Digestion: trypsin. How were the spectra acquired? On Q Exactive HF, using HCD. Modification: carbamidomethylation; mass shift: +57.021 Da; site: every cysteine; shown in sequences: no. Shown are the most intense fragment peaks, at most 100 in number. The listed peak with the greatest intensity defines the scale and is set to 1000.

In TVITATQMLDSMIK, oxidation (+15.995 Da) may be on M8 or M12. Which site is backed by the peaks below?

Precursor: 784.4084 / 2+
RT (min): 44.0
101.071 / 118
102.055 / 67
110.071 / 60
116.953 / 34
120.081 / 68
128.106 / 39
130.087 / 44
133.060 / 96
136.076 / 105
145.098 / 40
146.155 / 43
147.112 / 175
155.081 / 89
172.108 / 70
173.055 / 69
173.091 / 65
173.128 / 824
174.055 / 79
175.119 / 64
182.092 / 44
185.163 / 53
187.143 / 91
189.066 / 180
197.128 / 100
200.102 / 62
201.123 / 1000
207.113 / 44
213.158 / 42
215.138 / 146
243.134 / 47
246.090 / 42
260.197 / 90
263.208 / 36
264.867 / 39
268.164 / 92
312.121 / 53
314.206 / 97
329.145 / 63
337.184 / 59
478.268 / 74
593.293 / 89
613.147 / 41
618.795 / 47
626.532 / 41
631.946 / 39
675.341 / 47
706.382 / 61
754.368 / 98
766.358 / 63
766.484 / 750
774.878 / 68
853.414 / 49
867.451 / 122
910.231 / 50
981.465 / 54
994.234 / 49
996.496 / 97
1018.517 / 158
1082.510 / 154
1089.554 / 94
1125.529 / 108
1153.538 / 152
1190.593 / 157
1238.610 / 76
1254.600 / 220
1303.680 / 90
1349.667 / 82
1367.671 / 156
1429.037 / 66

y4 at 478.268, y5 at 593.293 and y6 at 706.382: consistent with M8, not with M12. TVITATQM(ox)LDSMIK, modified at M8.

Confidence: high
Peak assignments:
147.112 y1
260.197 y2
478.268 y4
593.293 y5
706.382 y6
853.414 y7
981.465 y8
1082.510 y9
1153.538 y10
1254.600 y11
1367.671 y12
201.123 b2
314.206 b3
130.087 y1-17
1018.517 y9-64
1089.554 y10-64
618.795 y11-18^2
1303.680 y12-64
1349.667 y12-18
675.341 y12-18^2
173.128 a2
145.098 int TA-28
155.081 int TA-18
173.091 int TA
185.163 int VI-28
187.143 int IT-28
197.128 int IT-18
213.158 int VI
215.138 int IT
101.071 immonium Q